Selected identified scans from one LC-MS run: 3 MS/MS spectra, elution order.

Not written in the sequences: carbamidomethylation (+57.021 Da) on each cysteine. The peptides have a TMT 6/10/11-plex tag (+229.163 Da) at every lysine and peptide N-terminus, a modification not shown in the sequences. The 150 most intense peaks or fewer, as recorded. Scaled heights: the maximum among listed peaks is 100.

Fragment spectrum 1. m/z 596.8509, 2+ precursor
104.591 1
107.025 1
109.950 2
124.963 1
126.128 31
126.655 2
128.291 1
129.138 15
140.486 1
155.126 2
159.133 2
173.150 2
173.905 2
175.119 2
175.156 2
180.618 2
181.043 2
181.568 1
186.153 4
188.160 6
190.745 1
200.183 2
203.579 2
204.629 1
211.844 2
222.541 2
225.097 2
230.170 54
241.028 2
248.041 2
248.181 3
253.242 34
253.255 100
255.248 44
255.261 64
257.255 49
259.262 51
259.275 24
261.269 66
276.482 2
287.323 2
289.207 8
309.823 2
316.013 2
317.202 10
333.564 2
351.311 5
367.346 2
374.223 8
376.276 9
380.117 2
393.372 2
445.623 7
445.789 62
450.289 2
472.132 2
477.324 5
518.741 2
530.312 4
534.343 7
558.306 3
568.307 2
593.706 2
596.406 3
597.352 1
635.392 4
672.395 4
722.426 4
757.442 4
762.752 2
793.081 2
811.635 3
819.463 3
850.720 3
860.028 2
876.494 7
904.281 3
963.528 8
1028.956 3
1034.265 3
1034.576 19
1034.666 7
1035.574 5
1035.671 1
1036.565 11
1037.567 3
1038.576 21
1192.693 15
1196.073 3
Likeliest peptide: SGPSTGTK [90%]
Identified fragments:
- y1, 376.276
- y2, 477.324
- y3, 534.343
- y4, 635.392
- y5, 722.426
- y6, 819.463
- y7, 876.494
- b1, 317.202
- b2, 374.223
- b4, 558.306
- a1, 289.207
- a4, 530.312
- precursor, 1192.693
- whole tag, 230.170
- reporter, 126.128
- reporter, 129.138

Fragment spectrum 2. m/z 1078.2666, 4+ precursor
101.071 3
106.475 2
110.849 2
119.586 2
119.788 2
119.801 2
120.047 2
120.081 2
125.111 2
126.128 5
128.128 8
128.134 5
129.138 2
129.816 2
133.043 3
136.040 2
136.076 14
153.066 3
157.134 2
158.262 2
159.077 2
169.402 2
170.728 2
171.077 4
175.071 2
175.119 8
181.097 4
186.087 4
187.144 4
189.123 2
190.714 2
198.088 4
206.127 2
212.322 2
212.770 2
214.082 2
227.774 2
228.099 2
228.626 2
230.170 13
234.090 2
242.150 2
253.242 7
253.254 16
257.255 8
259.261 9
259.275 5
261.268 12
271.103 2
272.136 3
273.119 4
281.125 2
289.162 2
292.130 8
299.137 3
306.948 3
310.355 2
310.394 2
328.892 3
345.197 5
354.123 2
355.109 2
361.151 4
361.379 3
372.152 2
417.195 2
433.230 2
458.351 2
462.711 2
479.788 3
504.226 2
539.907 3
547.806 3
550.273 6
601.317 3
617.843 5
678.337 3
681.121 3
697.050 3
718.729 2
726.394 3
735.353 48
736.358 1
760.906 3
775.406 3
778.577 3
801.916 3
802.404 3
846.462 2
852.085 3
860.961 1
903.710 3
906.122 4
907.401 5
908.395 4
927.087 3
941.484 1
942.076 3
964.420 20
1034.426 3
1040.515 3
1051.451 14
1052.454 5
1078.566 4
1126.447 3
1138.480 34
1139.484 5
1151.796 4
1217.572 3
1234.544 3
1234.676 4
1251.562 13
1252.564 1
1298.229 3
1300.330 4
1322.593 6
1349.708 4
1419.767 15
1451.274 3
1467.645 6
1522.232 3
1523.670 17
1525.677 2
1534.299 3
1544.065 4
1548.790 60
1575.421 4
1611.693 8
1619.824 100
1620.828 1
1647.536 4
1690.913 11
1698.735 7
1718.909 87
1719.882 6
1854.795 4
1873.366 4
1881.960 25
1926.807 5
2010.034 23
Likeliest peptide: DQQKFENAEAVYQCTIAGTSSGGSALSSGGDGQFNNR [99%]
Identified fragments:
- y1, 175.119
- y2, 289.162
- y4, 550.273
- y5, 678.337
- y6, 735.353
- y8, 907.401
- y9, 964.420
- y10, 1051.451
- y11, 1138.480
- y12, 1251.562
- y13, 1322.593
- y16, 1523.670
- b1, 345.197
- b3, 601.317
- b4++, 479.788
- b6, 1234.676
- b6++, 617.843
- b8, 1419.767
- b9, 1548.790
- b10, 1619.824
- b11, 1718.909
- b12, 1881.960
- b12++, 941.484
- b13, 2010.034
- y2-NH3, 272.136
- y10-NH3, 1034.426
- y12-NH3, 1234.544
- b10-NH3++, 801.916
- a11, 1690.913
- internal-GT, 159.077
- internal-SS, 175.071
- internal-NA, 186.087
- internal-IAG, 242.150
- internal-GGSA, 273.119
- internal-YQ, 292.130
- imm. Q, 101.071
- imm. F, 120.081
- imm. C(cam), 133.043
- imm. Y, 136.076
- whole tag, 230.170
- reporter, 126.128
- reporter, 128.128
- reporter, 128.134
- reporter, 129.138
- y6 isotope, 736.358
- y10 isotope, 1052.454
- y11 isotope, 1139.484
- y12 isotope, 1252.564
- b10 isotope, 1620.828

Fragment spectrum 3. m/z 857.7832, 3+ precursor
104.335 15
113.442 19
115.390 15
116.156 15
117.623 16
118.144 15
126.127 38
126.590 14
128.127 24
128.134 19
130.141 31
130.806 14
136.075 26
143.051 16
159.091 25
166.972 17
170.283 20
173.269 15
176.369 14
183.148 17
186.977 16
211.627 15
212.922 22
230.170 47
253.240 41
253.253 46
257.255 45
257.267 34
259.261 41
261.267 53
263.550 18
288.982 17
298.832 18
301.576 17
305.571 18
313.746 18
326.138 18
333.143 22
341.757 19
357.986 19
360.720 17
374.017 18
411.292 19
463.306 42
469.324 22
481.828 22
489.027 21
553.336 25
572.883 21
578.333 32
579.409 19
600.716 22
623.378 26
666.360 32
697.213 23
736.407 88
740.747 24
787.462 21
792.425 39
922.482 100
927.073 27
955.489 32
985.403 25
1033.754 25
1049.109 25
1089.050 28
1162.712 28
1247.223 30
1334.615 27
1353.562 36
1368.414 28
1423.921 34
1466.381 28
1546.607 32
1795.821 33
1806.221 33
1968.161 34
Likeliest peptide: YLTEWLEQNPLYDVDSK [90%]
Identified fragments:
- y2, 463.306
- y3, 578.333
- y5, 792.425
- y6, 955.489
- b4, 736.407
- b5, 922.482
- imm. Y, 136.075
- imm. W, 159.091
- whole tag, 230.170
- reporter, 126.127
- reporter, 128.127
- reporter, 128.134
- reporter, 130.141

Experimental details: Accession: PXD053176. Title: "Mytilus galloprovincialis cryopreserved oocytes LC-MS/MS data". The sample was taken from Mytilus galloprovincialis. The digest was prepared with trypsin. The data come from LTQ Orbitrap Elite.